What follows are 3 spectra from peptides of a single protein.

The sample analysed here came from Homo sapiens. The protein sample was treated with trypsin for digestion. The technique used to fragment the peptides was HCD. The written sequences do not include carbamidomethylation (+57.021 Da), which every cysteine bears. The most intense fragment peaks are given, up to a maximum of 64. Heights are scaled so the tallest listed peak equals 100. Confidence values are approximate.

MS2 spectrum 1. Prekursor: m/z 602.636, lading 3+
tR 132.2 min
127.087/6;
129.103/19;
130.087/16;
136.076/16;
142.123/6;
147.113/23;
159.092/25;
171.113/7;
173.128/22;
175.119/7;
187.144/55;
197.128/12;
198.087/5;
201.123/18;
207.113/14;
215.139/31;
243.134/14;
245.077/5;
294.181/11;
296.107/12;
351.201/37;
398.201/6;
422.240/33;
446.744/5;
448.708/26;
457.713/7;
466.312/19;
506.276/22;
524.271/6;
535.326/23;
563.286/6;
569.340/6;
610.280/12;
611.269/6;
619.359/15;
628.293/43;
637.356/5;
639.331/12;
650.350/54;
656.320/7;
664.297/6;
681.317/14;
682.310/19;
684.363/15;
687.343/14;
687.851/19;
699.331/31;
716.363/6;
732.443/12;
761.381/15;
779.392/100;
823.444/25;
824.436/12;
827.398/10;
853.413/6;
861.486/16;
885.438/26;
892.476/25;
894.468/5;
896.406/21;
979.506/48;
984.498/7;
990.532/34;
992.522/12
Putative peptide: (+43.01)-TPKEEAQSLEDLAGFK
Confidence: very strong, 99%
Interpreted peaks: y1-H2O+ at 129.103, y1-NH3+ at 130.087, y1+ at 147.113, internal-SL-CO at 173.128, internal-SL at 201.123, internal-LE-CO at 215.139, internal-LE at 243.134, internal-ED at 245.077, y2+ at 294.181, y3+ at 351.201, y4+ at 422.240, y8++ at 446.744, b8-H2O++ at 448.708, b8++ at 457.713, y5+ at 535.326, b5-H2O+ at 610.280, b5-NH3+ at 611.269, b5+ at 628.293, y6+ at 650.350, b6-H2O+ at 681.317, b6-NH3+ at 682.310, b6+ at 699.331, y7-H2O+ at 761.381, y7+ at 779.392, y8+ at 892.476, b8-H2O+ at 896.406, y9+ at 979.506

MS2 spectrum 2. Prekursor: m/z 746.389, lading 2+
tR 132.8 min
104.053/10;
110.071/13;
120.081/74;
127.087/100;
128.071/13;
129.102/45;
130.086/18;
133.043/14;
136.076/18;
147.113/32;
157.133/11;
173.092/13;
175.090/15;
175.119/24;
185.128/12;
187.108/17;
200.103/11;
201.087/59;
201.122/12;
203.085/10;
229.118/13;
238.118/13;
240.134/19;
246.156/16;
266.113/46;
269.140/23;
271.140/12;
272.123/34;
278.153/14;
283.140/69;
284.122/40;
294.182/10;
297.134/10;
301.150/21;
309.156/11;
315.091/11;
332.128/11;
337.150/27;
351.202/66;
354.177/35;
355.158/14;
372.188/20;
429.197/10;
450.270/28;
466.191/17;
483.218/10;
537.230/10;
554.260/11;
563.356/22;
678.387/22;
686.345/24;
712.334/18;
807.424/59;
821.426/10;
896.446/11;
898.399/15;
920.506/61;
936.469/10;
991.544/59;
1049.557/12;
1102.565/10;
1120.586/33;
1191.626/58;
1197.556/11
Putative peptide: (+43.01)-EKAEALEDLVGFK
Confidence: very strong, 98%
Interpreted peaks: immonium F at 120.081, y1-H2O+ at 129.102, y1-NH3+ at 130.086, y1+ at 147.113, internal-AL-CO at 157.133, internal-AE-CO at 173.092, internal-AL at 185.128, internal-AE at 201.087, internal-DL-CO at 201.122, internal-DL at 229.118, internal-AEA at 272.123, b2-H2O+ at 283.140, b2-NH3+ at 284.122, y2+ at 294.182, b2+ at 301.150, y3+ at 351.202, b3-H2O+ at 354.177, b3-NH3+ at 355.158, b3+ at 372.188, internal-ALED at 429.197, y4+ at 450.270, b4-H2O+ at 483.218, b5-H2O+ at 554.260, y5+ at 563.356, y6+ at 678.387, y7+ at 807.424, y8+ at 920.506, y9+ at 991.544, y10-H2O+ at 1102.565, y10+ at 1120.586, y11+ at 1191.626

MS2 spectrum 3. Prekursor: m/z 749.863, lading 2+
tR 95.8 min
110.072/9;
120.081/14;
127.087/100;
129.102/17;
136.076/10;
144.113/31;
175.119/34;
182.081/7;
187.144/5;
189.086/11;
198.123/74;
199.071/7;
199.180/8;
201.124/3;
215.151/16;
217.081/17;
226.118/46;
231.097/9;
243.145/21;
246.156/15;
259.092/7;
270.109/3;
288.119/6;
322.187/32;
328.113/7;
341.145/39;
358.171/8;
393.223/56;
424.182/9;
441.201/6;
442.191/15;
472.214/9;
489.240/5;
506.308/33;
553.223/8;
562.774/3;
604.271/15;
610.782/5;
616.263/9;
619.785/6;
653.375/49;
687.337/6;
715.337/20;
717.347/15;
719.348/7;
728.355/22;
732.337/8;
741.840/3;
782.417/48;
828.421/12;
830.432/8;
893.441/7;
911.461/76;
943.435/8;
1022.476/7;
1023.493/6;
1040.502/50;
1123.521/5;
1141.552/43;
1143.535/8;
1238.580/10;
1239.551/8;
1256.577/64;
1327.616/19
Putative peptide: (+43.01)-KADTEEEFLAFR
Confidence: very strong, 99%
Interpreted peaks: immonium F at 120.081, a1+ at 144.113, y1+ at 175.119, internal-DT-CO at 189.086, internal-DT-H2O at 199.071, a2+ at 215.151, internal-DT at 217.081, b2-NH3+ at 226.118, internal-TE at 231.097, b2+ at 243.145, internal-EE at 259.092, internal-ADT-H2O at 270.109, internal-ADT at 288.119, y2+ at 322.187, b3-NH3+ at 341.145, b3+ at 358.171, y3+ at 393.223, b4-NH3+ at 442.191, y4+ at 506.308, y10-H2O++ at 619.785, y5+ at 653.375, y6+ at 782.417, y7-H2O+ at 893.441, y7+ at 911.461, y8+ at 1040.502, y9+ at 1141.552, y10-NH3+ at 1239.551, y10+ at 1256.577, y11+ at 1327.616

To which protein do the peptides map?
Proliferation marker protein Ki-67 (MKI67, P46013).